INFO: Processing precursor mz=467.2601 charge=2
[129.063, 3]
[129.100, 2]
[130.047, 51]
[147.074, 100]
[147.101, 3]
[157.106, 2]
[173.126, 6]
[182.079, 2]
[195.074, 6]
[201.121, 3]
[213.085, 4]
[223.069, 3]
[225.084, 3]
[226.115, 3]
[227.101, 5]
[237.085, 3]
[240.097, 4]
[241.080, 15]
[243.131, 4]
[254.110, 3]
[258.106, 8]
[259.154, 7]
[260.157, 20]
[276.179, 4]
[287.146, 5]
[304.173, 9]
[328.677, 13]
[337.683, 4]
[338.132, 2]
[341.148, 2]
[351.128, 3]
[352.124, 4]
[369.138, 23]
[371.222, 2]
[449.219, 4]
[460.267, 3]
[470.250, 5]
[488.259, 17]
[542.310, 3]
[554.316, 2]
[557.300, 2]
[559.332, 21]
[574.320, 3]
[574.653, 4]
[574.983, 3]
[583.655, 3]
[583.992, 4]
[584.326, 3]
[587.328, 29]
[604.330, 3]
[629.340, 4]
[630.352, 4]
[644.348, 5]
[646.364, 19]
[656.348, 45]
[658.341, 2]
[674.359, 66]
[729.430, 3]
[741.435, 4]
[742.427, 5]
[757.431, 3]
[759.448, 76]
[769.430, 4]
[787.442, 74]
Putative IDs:
1. RFPSVSLQ, 99%
Elemental formula: C42H68N12O12
Error: -2.5 ppm
Matched intensity: 76%
Cleavages seen: 5 of 7
From protein: Proline-rich protein 4 (PRR4, Q16378)
Position in protein: 106-113
Taxon: Homo sapiens
Neutral mass: 932.506 Da
Residues whose order the peaks leave open: R1-F2, P3-S4
Fragment assignments: 147.074 is y1; 759.448 is a7; 787.442 is b7; 674.359 is b6; 130.047 is y1-NH3; 656.348 is b6-H2O; 587.328 is b5; 559.332 is a5; 260.157 is y2; 646.364 is a6; 488.259 is b4; 328.677 is b6-H2O(2+); 304.173 is b2; 287.146 is b2-NH3; 470.250 is b4-H2O; 769.430 is b7-H2O; 243.131 is y2-NH3; 276.179 is a2; 337.683 is b6(2+); 460.267 is a4; 201.121 is int(SL)

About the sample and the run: Sample from Homo sapiens. The sample: material: tear fluid; extract: endogenous peptides (10 kDa filtrate). The experiment did not involve protease digestion of the sample. Spectra were acquired by HCD fragmentation; the instrument was Orbitrap Eclipse.